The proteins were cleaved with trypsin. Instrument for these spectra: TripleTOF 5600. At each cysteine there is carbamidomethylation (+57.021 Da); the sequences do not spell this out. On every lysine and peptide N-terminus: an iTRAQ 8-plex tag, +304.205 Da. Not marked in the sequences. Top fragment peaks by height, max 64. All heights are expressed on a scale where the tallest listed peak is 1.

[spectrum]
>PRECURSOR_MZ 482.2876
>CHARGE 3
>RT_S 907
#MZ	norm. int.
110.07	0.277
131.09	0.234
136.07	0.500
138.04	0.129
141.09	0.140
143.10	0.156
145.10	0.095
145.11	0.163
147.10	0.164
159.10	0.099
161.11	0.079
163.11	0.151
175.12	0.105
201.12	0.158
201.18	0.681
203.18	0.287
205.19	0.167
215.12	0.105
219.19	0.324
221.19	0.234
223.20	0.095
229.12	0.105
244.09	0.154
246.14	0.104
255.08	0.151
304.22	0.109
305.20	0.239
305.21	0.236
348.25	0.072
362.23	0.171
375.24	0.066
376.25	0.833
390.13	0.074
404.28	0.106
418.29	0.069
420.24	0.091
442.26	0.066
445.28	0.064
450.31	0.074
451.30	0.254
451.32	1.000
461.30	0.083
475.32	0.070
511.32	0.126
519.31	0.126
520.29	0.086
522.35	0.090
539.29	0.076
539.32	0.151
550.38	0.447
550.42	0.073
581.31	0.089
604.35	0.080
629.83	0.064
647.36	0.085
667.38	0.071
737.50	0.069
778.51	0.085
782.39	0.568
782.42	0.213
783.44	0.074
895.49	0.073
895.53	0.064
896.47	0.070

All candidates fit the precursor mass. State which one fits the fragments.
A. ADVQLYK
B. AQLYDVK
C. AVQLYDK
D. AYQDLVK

(D)
Matches among the b and y ions: 2 for A, 4 for B, 3 for C and 8 for D.

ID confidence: high, 99%
Peak assignments:
- 136.07: Imm-Y
- 348.25: a1
- 376.25: b1
- 445.28: y5-NH3^2
- 451.32: y1
- 511.32: a2
- 539.32: b2
- 550.38: y2
- 667.38: b3
- 778.51: y4
- 782.39: b4
- 895.49: b5